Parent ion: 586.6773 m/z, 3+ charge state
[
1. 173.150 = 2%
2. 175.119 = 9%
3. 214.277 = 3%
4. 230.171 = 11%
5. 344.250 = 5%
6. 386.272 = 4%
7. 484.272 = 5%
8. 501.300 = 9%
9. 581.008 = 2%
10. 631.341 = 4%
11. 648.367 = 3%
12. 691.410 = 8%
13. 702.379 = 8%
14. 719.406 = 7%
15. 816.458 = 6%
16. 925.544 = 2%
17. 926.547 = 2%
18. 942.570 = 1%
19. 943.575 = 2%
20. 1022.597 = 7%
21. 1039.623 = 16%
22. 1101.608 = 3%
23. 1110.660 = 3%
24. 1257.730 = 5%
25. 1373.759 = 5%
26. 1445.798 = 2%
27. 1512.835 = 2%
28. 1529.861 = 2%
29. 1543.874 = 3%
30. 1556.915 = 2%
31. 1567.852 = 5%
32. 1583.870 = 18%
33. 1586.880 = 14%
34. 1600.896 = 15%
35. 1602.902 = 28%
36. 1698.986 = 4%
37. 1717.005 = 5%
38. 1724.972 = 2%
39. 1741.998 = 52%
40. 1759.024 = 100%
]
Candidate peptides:
1. (tmt)-RDFAPPGQQK(tmt)R (99%)
Formula: C72[13C]8H130N22[15N]2O20
Calculated monoisotopic mass: 1757.0102 Da
Precursor mass error: -0.1 ppm
Cleavages seen: 6 of 10
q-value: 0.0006
Protein: Voltage-gated monoatomic cation channel TMEM109 (TMEM109, Q9BVC6)
Position in protein: 37-47
Protein's organism: Homo sapiens
Measured neutral mass: 1757.010 Da
Stretches of unproven order: P6-K10
Explained peaks:
175.119  y1
230.171  tag ion
386.272  b1
484.272  b2-NH3
501.300  b2
581.008  precursor-NH3³⁺
631.341  b3-NH3
648.367  b3
691.410  a4
702.379  b4-NH3
719.406  b4
816.458  b5
925.544  y6-NH3
942.570  y6
943.575  y6 13C
1022.597  y7-NH3
1039.623  y7
1110.660  y8
1257.730  y9

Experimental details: The specimen is from Homo sapiens. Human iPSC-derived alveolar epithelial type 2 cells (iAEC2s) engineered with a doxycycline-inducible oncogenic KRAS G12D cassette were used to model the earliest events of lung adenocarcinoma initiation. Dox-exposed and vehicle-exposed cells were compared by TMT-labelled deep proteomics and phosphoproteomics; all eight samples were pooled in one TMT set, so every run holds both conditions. The sample: strain: iPSC line with NKX2-1 GFP and SFTPC tdTomato reporters; material: iPSC-derived alveolar epithelial type 2 cells; genotype: doxycycline-inducible KRAS G12D in AAVS1; extract: whole proteome; tmt mix: doxycycline vs vehicle. The peptides result from digestion with trypsin. The spectra were recorded on Q Exactive HF-X. Fragment peaks have been charge-reduced to 1+ wherever their charge could be determined.